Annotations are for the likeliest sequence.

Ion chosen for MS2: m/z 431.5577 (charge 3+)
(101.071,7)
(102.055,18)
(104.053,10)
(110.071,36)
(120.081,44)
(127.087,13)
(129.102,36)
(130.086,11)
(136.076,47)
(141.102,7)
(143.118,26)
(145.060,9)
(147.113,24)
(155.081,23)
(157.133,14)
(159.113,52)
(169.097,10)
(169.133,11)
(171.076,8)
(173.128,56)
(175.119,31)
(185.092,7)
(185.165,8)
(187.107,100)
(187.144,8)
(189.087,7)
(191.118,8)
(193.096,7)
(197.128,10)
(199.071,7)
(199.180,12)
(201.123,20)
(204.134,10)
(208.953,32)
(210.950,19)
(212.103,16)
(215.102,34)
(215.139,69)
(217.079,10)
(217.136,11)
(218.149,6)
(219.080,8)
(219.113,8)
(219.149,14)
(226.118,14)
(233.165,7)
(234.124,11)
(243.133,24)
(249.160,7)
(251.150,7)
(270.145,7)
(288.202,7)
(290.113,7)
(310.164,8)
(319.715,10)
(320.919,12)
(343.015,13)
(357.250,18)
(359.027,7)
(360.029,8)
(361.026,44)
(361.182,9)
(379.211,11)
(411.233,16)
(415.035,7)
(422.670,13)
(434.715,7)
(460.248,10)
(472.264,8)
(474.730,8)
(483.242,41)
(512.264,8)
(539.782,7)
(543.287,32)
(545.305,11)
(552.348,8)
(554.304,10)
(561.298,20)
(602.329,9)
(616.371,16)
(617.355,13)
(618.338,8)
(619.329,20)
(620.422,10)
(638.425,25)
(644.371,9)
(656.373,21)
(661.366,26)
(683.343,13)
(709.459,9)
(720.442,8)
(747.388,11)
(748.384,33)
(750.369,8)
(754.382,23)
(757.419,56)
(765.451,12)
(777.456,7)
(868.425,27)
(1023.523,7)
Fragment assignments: 175.12 y1 +R | 554.30 y4 +ELH | 683.34 y5 +E | 754.38 y6 +A | 868.43 y7 +N | 434.72 y7^2 | 483.24 y8^2 +P | 539.78 y9^2 +L | 215.10 b2 +DV | 474.73 y8-17^2 | 187.11 a2 | 102.06 immonium E | 110.07 immonium H
Putative peptide: DVLPNAEELHR
Confidence in the match: very strong, 98%
Mods: none
Monoisotopic mass: 1291.6521 Da
Likely co-fragmented peptide: GPAPAIPLK (2+), giving 147.11 y1 | 155.08 b2 | 226.12 b3 | 357.25 y3 | 638.43 y6 | 709.46 y7

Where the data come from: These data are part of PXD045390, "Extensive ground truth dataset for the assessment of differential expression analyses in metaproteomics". Digestion enzyme: trypsin. Fragmentation: HCD; instrument: Orbitrap Exploris 480.